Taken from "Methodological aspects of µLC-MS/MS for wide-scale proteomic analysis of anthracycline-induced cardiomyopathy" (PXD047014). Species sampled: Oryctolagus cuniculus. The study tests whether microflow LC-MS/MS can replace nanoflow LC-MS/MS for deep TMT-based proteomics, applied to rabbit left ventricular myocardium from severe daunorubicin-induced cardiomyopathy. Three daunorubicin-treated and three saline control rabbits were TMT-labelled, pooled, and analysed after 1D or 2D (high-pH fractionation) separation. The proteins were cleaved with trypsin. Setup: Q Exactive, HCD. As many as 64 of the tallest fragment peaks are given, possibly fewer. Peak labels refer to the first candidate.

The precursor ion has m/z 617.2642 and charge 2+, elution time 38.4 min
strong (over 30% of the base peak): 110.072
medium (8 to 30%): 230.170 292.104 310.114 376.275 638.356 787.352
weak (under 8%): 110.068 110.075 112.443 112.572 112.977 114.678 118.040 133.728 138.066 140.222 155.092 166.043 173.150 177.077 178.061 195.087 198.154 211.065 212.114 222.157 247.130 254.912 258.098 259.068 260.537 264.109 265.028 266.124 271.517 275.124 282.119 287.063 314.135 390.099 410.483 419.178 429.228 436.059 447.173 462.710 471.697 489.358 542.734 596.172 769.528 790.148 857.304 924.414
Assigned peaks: 376.275 is y1 +K[+229.1629], 489.358 is y2 +L, 638.356 is y3 +C[+45.9877], 787.352 is y4 +C[+45.9877], 924.414 is y5 +H, 462.710 is y5(2+), 310.114 is b3 +DGH, 447.173 is b4 +H, 596.172 is b5 +C[+45.9877], 292.104 is b3-H2O, 282.119 is a3, 419.178 is a4, 195.087 is internal GH, 247.130 is internal HH-CO, 259.068 is internal HC[+45.9877]-CO, 275.124 is internal HH, 287.063 is internal HC[+45.9877], 436.059 is internal HC[+45.9877]C[+45.9877], 110.072 is immonium H, 230.170 is cleaved tag
Likeliest peptide: DGHHC[+45.9877]C[+45.9877]LK[+229.1629]
Conf.: 0.98
Modifications: methylthio (MMTS) blocking on C5, methylthio (MMTS) blocking on C6 and a TMT 6/10/11-plex tag on K8
Formula: C46[13C]4H81N14[15N]O13S4
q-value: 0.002
Organism: Oryctolagus cuniculus
Stretches of unproven order: D1-H3